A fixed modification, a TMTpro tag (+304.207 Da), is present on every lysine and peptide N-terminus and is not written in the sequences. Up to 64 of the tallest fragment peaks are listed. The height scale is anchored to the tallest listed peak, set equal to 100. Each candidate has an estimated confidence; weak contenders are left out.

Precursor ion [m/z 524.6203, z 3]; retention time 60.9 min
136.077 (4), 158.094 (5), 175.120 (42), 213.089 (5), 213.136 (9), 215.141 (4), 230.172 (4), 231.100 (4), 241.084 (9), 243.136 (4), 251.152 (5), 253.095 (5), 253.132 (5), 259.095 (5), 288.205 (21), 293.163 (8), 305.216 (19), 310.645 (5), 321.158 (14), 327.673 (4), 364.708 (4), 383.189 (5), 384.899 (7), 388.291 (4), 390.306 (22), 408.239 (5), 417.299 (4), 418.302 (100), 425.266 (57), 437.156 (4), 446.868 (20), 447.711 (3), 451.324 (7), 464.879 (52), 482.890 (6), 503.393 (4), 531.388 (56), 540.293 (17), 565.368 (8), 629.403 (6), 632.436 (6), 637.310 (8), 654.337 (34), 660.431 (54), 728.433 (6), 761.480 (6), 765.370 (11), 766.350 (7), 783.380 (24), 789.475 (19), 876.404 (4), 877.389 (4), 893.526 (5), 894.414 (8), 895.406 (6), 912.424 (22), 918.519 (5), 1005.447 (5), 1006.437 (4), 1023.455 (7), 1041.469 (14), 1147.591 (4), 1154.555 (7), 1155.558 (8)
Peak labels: 175.12 is y1 +R, 288.21 is y2 +L, 425.27 is y3 +H, 213.14 is y3^2, 540.29 is y4 +D, 654.34 is y5 +N, 327.67 is y5^2, 783.38 is y6 +E, 912.42 is y7 +E, 1041.47 is y8 +E, 1154.56 is y9 +L, 418.30 is b1 +L, 531.39 is b2 +L, 660.43 is b3 +E, 789.48 is b4 +E, 918.52 is b5 +E, 1147.59 is b7 +ND, 158.09 is y1-NH3, 408.24 is y3-NH3, 637.31 is y5-NH3, 765.37 is y6-H2O, 766.35 is y6-NH3, 383.19 is y6-H2O^2, 894.41 is y7-H2O, 895.41 is y7-NH3, 447.71 is y7-H2O^2, 1023.46 is y8-H2O, 390.31 is a1, 503.39 is a2, 632.44 is a3, 761.48 is a4, 215.14 is int(LE-CO), 231.10 is int(EE-CO), 241.08 is int(EE-H2O), 243.14 is int(LE), 251.15 is int(HL), 253.10 is int(DH), 259.10 is int(EE), 305.22 is cleaved tag, 1155.56 is y9 M+1
Best candidate: LLEEENDHLR 99%
Mods: only the fixed ones | Monoisotopic mass: 1570.8276 Da | Precursor mass error: +7.3 ppm | Share of listed intensity explained: 77% | Bond coverage: 9 of 9 | Protein: Huntingtin-associated protein 1 (Hap1, O35668) | Order not fixed by the main ion series: none

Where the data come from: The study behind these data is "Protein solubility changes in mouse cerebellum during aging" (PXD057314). This sample is of Mus musculus origin. The sample: run type: fraction series; material: cerebellum; fraction: 42. Peptides were generated by digestion with trypsin. The fragmentation method was HCD, and the measurements were made on Orbitrap Exploris 480.